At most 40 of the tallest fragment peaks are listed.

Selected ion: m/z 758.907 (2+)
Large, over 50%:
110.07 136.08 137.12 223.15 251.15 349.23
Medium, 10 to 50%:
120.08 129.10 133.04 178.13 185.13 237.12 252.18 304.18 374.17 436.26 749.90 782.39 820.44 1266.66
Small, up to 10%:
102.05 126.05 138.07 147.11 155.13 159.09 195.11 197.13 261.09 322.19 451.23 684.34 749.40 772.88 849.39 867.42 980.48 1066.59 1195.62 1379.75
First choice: HLAESESLLTSPPK(+8.01)
How sure: 0.99
Mods: a heavy SILAC label on K14
Monoisotopic mass: 1515.8024 Da
Explained intensity: 70%
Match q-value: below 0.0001
From protein: E3 ubiquitin-protein ligase TRIP12 (TRIP12, Q14669)
Organism: Homo sapiens
Order taken from the database: S5-L8, L9-T10
Assignments: 102.05 is Imm-E, 110.07 is Imm-H, 137.12 is y1-H2O, 155.13 is y1, 185.13 is internal LA, 195.11 is internal PP, 223.15 is a2, 251.15 is b2, 252.18 is y2, 304.18 is b3-H2O, 322.19 is b3, 349.23 is y3, 436.26 is y4, 451.23 is b4, 749.90 is precursor-H2O++, 867.42 is b8, 1066.59 is y10, 1195.62 is y11, 1266.66 is y12, 1379.75 is y13

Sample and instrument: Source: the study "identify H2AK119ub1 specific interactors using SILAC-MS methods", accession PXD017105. The sample was taken from Homo sapiens. The sample: strain: HEK293T; material: nuclear extract pull-down; extract: mononucleosome pull-down, in-gel digest; bait: H2AK119ub1 mononucleosome and unmodified H2A mononucleosome mixed. Enzymatic digestion was performed using trypsin. Spectra were acquired by HCD fragmentation; the instrument was Q Exactive.